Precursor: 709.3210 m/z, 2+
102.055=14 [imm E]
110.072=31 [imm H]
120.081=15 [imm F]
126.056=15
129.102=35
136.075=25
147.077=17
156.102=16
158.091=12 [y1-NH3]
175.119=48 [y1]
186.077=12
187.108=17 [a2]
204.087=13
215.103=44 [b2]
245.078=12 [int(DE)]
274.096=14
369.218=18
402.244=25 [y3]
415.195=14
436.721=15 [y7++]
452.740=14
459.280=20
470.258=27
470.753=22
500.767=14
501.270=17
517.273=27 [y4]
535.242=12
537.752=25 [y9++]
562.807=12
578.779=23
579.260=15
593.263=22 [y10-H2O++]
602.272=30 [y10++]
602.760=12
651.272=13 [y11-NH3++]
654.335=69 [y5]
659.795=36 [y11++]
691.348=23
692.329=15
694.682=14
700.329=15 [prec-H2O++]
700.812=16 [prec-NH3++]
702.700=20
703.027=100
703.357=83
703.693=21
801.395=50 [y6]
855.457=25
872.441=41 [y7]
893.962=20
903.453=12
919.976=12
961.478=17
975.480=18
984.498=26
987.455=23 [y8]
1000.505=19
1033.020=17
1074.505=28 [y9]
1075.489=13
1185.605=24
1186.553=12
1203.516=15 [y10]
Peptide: VDESDAFHDNLR
Reliability: confident
Molecular formula: C59H88N18O23 | Precursor mass error: +0.3 ppm | Share of listed intensity explained: 43% | Bond coverage: 10 of 11 | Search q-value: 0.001 | From protein: Serglycin (SRGN, P10124) | Position in protein: 123-134 | Neutral mass: 1416.627 Da | Order not fixed by the main ion series: N10-L11

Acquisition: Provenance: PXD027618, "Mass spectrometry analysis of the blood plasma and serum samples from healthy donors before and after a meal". Species of origin: Homo sapiens. Experimental condition: material: blood serum; clinical group: healthy; extract: endogenous peptides (below 10 kDa ultrafiltrate, C18 desalted). The peptides were not produced by a protease digestion step. Spectra were acquired on Q Exactive HF.